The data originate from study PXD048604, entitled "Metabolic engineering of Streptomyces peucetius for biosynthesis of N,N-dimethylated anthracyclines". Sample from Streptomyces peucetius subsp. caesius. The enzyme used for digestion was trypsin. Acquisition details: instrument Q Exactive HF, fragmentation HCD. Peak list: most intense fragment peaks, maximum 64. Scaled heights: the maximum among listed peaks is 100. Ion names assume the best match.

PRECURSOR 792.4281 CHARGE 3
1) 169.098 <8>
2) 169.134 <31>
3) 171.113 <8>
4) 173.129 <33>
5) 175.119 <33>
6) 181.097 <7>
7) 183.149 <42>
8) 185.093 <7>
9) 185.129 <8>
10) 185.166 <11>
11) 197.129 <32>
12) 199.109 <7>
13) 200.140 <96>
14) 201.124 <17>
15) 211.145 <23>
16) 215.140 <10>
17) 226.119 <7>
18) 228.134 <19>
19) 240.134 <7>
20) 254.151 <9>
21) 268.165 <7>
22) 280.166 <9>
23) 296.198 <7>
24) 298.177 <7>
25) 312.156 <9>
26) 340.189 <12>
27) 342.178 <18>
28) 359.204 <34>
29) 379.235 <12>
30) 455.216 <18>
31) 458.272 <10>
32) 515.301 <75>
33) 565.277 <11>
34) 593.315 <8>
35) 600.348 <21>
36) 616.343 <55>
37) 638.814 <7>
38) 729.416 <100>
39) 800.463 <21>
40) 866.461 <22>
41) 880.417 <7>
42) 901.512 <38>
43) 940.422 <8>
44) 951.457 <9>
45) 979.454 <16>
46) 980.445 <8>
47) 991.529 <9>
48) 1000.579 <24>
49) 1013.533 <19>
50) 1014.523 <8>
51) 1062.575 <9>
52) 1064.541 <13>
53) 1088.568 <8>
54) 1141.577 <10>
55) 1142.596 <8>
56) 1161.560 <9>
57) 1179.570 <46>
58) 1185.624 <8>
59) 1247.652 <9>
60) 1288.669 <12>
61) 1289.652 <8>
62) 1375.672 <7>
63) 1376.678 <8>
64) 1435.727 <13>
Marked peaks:
PV-CO internal	169.134
IG internal	171.113
a2	173.129
y1	175.119
PS internal	185.093
AL internal	185.129
PV internal	197.129
b2	201.124
LT internal	215.140
b3-H2O	240.134
GVP internal	254.151
PVV internal	296.198
DPV internal	312.156
y3-NH3	342.178
y3	359.204
y4	458.272
y6	616.343
b12++	638.814
y8	800.463
b8	880.417
y9	901.512
b9	951.457
y10	1000.579
b10	1064.541
b11-H2O	1161.560
b11	1179.570
Best hit: SIGDEIHQALDPVVTALTGVPSR [very high]
Mods: none; Chemical formula: C103H171N29O35; Explained intensity: 42%; Cleavages seen: 13 of 22; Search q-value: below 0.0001